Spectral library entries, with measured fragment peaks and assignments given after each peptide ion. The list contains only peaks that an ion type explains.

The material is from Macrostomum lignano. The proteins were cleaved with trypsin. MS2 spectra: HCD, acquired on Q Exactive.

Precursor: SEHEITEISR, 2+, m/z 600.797
102.055 12 immonium E
110.072 100 immonium H
158.093 8 y1-NH3
175.119 41 y1
189.088 10 a2
217.082 6 b2
239.114 10 internal EH-CO
249.098 13 internal EH-H2O
262.151 8 y2
267.109 30 internal EH
336.130 16 b3-H2O
354.141 32 b3
375.235 12 y3
380.194 5 internal HEI
455.189 6 a4
483.184 22 b4
483.754 5 y8-H2O++
492.760 55 y8++
504.276 5 y4
596.268 5 b5
605.326 39 y5
718.411 50 y6
829.441 8 y7-H2O
847.454 67 y7
984.510 13 y8
ID confidence: confident

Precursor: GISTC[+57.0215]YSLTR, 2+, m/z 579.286
133.043 11 immonium C(cam)
136.076 19 immonium Y
143.118 100 a2
158.092 4 y1-NH3
161.092 6 internal ST-CO
171.076 5 internal ST-H2O
171.113 30 b2
173.128 6 internal IS-CO
175.119 18 y1
189.087 6 internal ST
201.123 5 internal IS
240.134 5 b3-H2O
258.145 4 b3
259.139 3 y2-NH3
262.085 3 internal TC[+57.0215]
276.167 6 y2
341.181 3 b4-H2O
389.250 5 y3
400.191 4 y6++
476.282 17 y4
639.346 25 y5
799.376 23 y6
900.423 13 y7
969.441 3 y8-H2O
987.455 37 y8
ID confidence: confident

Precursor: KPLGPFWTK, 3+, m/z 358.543
120.081 53 immonium F
129.102 29 y1-H2O
130.086 17 y1-NH3
147.113 26 y1
159.092 39 immonium W
209.110 7 y3-NH3++
226.155 15 b2
230.150 7 y2-H2O
248.160 43 y2
268.166 18 internal PLG
321.229 9 b3-H2O
339.683 9 y5++
378.249 7 b4-H2O
379.233 14 b4-NH3
396.260 100 b4
434.240 31 y3
493.314 13 b5
581.308 16 y4
ID confidence: confident

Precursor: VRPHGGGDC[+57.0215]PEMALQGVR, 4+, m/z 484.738
104.053 37 immonium M
120.081 9 b2-NH3++
158.093 10 y1-NH3
175.119 42 y1
199.107 10 internal PE-CO
227.102 52 internal PE
239.150 24 b2-NH3
256.177 10 b2
331.209 36 y3
388.692 32 b8++
442.241 11 y4-NH3
459.269 58 y4
468.709 100 b9++
572.351 40 y5
581.758 60 b11++
643.390 55 y6
774.432 48 y7
776.376 28 b8
936.407 10 b9
ID confidence: confident

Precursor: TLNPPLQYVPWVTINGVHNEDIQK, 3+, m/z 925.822
101.072 18 immonium Q
110.072 13 immonium H
129.103 21 y1-H2O
130.086 13 y1-NH3
136.076 35 immonium Y
147.113 24 y1
159.092 13 immonium W
187.144 100 a2
215.139 60 b2
257.160 12 y2-H2O
258.145 18 y2-NH3
275.171 16 y2
308.197 17 internal PPL
329.182 20 b3
339.203 34 internal PLQ
383.209 13 internal VPW
388.256 17 y3
391.198 8 internal QYV
405.214 8 internal LQY
436.256 27 internal PPLQ
496.179 8 internal HNED
502.267 21 internal PLQY
599.321 24 internal PPLQY
601.336 13 internal PLQYV
698.388 62 internal PPLQYV
746.368 16 y6
816.431 8 y21+++
875.453 17 y15++
883.429 31 y7
1039.516 18 y9
1153.563 26 y10
1266.642 9 y11
1367.694 15 y12
1749.891 18 y15
ID confidence: confident

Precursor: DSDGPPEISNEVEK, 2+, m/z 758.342
102.055 7 immonium E
127.087 30 internal GP-CO
129.102 15 y1-H2O
130.086 10 y1-NH3
147.113 19 y1
155.081 21 internal GP
175.071 20 a2
185.056 19 b2-H2O
195.113 6 internal PP
203.066 18 b2
227.103 10 internal PE
258.145 16 y2-H2O
260.087 4 internal SDG
270.108 10 internal DGP
276.155 19 y2
300.082 16 b3-H2O
318.093 7 b3
324.155 11 internal PPE
331.125 8 internal SNE
340.187 6 internal PEI
357.104 8 b4-H2O
375.115 13 b4
375.223 12 y3
381.177 5 internal GPPE
430.192 5 internal SNEV
437.239 7 internal PPEI
454.157 7 b5-H2O
472.167 5 b5
504.268 6 y4
522.764 23 y9++
571.290 100 y10++
618.308 9 y5
670.307 7 internal PEISNE
705.341 44 y6
818.426 27 y7
929.459 4 y8-H2O
947.468 14 y8
1044.520 69 y9
1141.573 20 y10
1198.594 8 y11
ID confidence: confident